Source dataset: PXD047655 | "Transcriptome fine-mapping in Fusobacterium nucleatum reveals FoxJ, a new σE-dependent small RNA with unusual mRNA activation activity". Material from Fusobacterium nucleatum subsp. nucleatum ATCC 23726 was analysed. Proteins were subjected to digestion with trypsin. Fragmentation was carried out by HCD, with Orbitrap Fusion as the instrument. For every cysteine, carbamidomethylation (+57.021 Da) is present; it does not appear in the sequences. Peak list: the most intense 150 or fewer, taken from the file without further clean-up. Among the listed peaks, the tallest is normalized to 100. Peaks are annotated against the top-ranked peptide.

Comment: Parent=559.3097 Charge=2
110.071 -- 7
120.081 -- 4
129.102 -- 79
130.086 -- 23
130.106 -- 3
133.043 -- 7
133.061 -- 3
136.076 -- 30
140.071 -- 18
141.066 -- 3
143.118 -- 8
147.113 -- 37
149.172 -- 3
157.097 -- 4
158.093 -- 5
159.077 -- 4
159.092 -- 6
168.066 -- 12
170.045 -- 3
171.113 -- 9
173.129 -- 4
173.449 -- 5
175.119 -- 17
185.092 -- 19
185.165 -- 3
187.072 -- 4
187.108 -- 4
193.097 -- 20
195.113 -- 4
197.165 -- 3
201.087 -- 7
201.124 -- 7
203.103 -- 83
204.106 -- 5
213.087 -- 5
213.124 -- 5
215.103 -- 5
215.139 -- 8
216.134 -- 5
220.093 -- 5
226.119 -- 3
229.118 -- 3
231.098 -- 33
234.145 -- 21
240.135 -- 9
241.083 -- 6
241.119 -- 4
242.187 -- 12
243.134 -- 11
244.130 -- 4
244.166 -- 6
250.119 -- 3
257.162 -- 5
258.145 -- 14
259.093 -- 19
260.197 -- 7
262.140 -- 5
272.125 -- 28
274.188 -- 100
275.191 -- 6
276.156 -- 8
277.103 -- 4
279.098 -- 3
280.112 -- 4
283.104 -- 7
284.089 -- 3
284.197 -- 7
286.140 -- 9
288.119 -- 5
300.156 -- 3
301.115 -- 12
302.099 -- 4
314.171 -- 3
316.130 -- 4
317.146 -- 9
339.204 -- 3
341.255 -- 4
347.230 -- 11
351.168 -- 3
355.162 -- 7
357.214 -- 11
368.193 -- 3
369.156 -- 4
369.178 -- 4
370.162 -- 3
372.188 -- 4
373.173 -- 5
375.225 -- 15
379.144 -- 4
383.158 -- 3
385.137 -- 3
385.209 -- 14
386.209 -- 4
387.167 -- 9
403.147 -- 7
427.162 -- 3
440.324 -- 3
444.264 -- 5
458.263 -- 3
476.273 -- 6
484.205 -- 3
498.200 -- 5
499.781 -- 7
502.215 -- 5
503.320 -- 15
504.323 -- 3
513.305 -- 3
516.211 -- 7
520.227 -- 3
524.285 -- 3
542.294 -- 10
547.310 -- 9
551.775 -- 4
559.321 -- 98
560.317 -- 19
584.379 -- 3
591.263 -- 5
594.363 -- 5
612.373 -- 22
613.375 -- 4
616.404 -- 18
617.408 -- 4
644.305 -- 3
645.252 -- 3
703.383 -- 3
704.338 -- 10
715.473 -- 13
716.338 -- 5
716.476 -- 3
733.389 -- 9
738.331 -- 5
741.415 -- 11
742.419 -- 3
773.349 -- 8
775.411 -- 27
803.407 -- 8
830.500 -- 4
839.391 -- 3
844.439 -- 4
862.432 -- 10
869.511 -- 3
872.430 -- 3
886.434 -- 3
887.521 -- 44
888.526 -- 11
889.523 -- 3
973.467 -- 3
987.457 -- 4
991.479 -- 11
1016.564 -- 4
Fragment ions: 129.102 -> y(1)-H2O, 130.086 -> y(1)-NH3, 130.106 -> y(1)-H2O isotope, 147.113 -> y(1), 203.103 -> a(2), 204.106 -> a(2) isotope, 213.087 -> b(2)-H2O, 231.098 -> b(2), 258.145 -> y(2)-H2O, 272.125 -> internal GDV, 276.156 -> y(2), 284.089 -> internal EGD-H2O, 288.119 -> b(3), 302.099 -> internal EGD, 341.255 -> internal VLK, 357.214 -> y(3)-H2O, 375.225 -> y(3), 385.137 -> b(4)-H2O, 385.209 -> internal GDVL, 386.209 -> internal GDVL isotope, 403.147 -> b(4), 440.324 -> internal VLKV, 444.264 -> y(8)^2+, 484.205 -> b(5)-H2O, 499.781 -> y(9)-H2O^2+, 502.215 -> b(5), 503.320 -> y(4), 504.323 -> y(4) isotope, 616.404 -> y(5), 617.408 -> y(5) isotope, 715.473 -> y(6), 716.476 -> y(6) isotope, 830.500 -> y(7), 869.511 -> y(8)-H2O, 887.521 -> y(8), 888.526 -> y(8) isotope, 889.523 -> y(8) 2nd isotope, 1016.564 -> y(9)
Potential peptides:
  TEGDVLKVEK: 99%
Molecular formula: C48H84N12O18
Calculated monoisotopic mass: 1116.6027 Da
Matched intensity: 36%
Source protein: Large ribosomal subunit protein bL21 (rplU, Q8REI5)
Location: 15-24
Taxon: Fusobacterium nucleatum
Precursor neutral mass: 1116.605 Da